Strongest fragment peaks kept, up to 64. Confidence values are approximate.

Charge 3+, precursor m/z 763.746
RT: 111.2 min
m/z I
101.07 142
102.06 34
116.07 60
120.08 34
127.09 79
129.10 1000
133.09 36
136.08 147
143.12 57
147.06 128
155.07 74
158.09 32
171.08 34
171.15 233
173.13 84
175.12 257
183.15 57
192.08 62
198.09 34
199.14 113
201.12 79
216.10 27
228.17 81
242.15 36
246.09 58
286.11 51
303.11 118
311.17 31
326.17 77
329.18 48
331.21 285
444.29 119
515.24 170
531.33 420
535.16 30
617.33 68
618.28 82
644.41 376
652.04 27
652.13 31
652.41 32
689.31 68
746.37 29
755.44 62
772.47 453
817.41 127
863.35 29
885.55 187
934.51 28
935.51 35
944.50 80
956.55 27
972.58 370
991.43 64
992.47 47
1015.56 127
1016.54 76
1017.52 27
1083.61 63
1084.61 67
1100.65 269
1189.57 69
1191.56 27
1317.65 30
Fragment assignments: -
Candidates: not identified

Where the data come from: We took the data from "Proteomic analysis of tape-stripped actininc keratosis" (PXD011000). The origin of the sample is Homo sapiens. Sample details: material: skin stratum corneum (tape strip); clinical group: actinic keratosis lesion. Proteins were digested with trypsin. The instrument in this experiment was Q Exactive; ions were fragmented by HCD.